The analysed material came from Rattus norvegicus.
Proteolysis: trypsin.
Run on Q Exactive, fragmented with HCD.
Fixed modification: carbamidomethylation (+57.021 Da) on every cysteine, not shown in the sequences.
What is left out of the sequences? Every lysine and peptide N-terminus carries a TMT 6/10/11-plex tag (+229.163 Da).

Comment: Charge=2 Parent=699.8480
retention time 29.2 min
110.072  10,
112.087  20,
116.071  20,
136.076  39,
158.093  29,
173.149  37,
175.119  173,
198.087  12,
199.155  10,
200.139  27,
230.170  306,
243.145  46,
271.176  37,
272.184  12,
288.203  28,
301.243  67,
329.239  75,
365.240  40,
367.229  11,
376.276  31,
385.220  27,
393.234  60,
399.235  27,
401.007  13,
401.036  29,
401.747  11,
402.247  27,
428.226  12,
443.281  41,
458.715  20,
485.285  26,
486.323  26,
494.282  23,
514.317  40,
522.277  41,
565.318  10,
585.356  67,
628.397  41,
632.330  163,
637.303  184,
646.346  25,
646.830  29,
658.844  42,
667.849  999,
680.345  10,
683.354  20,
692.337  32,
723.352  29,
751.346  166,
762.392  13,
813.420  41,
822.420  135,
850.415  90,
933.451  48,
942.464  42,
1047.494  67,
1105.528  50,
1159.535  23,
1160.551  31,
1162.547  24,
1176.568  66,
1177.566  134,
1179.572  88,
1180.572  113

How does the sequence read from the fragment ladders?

The precursor has m/z 699.8480 and charge 2+, which gives a neutral mass of 1397.681 Da.

Start at 19.018 (water plus a proton) and follow the y series from the C-terminus:
y1 175.119: +156.101 = R
y2 288.203: +113.084 = L/I
y3 402.247: +114.044 = N
y 762.392: +360.145 = residues left unassigned
Last y ion to whole peptide (MH+): 636.30 = residues left unassigned

b ladder, starting at 1.007 for a proton, read from the N-terminus:
b1 393.234: +392.227 = Y with the terminal +229.16
b2 522.277: +129.043 = E
b3 637.303: +115.026 = tentatively D
b4 751.346: +114.043 = N
b5 850.415: +99.069 = V

Given the precursor mass, the b ion at 850.415 and the y ion at 402.247 break bonds that are 147.03 apart: M(+15.99)

Partial sequence: YE(115.026 Da)NVM(ox)NLR. L stands for leucine or isoleucine, which have the same mass.

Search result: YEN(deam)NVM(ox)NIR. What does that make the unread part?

- N(deam): calculated 115.027, observed 115.026
Its calculated mass is 1397.681 Da, and the precursor gives 1397.681.

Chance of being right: 0.99
Assigned peaks: p-CH4SO^2+ (667.85) | intact tag (230.17) | b3 (637.30) | y1 (175.12) | b4 (751.35) | a5 (822.42) | b5 (850.42) | b7-CH4SO (1047.49) | b1 (393.23) | b6-CH4SO (933.45) | y8-CH4SO (942.46) | b2 (522.28) | y7-CH4SO (813.42) | a1 (365.24) | immonium Y (136.08) | y2-NH3 (271.18) | y1-NH3 (158.09) | a4 (723.35) | y2 (288.20) | y3-NH3 (385.22) | y3 (402.25) | y4-CH4SO (485.29) | a2 (494.28) | immonium R-NH3 (112.09) | y6 (762.39)